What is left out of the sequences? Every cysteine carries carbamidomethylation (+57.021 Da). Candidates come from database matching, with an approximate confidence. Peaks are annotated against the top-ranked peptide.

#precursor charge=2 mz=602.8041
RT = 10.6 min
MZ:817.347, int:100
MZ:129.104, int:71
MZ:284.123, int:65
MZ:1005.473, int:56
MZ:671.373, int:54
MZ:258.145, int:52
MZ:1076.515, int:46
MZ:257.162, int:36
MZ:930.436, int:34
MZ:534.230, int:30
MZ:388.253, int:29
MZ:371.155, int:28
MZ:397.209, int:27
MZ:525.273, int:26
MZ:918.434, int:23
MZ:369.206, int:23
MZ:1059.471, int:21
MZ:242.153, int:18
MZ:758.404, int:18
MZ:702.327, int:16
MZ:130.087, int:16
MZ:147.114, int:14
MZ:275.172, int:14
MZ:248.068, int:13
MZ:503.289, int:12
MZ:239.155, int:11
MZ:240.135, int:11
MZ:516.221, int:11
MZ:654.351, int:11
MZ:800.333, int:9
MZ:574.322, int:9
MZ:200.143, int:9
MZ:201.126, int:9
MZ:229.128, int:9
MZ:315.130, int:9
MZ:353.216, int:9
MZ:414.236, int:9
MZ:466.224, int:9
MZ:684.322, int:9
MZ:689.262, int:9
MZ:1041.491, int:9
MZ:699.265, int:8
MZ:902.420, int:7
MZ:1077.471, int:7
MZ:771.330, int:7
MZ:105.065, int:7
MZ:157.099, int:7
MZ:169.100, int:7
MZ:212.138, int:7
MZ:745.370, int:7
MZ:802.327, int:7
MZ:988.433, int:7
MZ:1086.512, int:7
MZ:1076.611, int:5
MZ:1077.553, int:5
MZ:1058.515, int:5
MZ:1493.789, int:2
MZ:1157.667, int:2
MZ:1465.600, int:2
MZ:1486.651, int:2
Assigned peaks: 147.114: y1+ +K | 275.172: y2+ +Q | 388.253: y3+ +L | 503.289: y4+ +D | 574.322: y5+ +A | 671.373: y6+ +P | 758.404: y7+ +S | 918.434: y8+ +C | 1005.473: y9+ +S | 1076.515: y10+ +A | 200.143: b2+ +KA | 534.230: b5+ +SCS | 702.327: b7+ +PA | 817.347: b8+ +D | 930.436: b9+ +L | 129.104: y1-H2O+ | 130.087: y1-NH3+ | 257.162: y2-H2O+ | 258.145: y2-NH3+ | 654.351: y6-NH3+ | 988.433: y9-NH3+ | 1059.471: y10-NH3+ | 516.221: b5-H2O+ | 684.322: b7-H2O+ | 800.333: b8-NH3+ | 169.100: int(PA) | 248.068: int(SC) | 284.123: int(PAD) | 371.155: int(SPAD) | 397.209: int(PADL)
Hits:
* KASCSPADLQK - 0.99
Formula: C49H85N15O18S
Explained intensity: 77%
Cleavages seen: 10 of 10
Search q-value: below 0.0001
Protein match: Zonadhesin (ZAN, P57999)
Protein's organism: Oryctolagus cuniculus
Precursor neutral mass: 1203.594 Da

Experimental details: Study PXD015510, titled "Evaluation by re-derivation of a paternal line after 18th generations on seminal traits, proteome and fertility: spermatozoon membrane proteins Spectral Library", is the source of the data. The biological source of the sample is Oryctolagus cuniculus cuniculus. Pooled sperm membrane protein extracts resolved by 1D SDS-PAGE, 5 gel slices in-gel trypsin digested; nanoLC C18 30-min gradient on TripleTOF 5600, data-dependent acquisition for SWATH spectral library. Recorded for this sample: strain: paternal line R; material: spermatozoa. Digestion was done with trypsin. The instrument was TripleTOF 5600.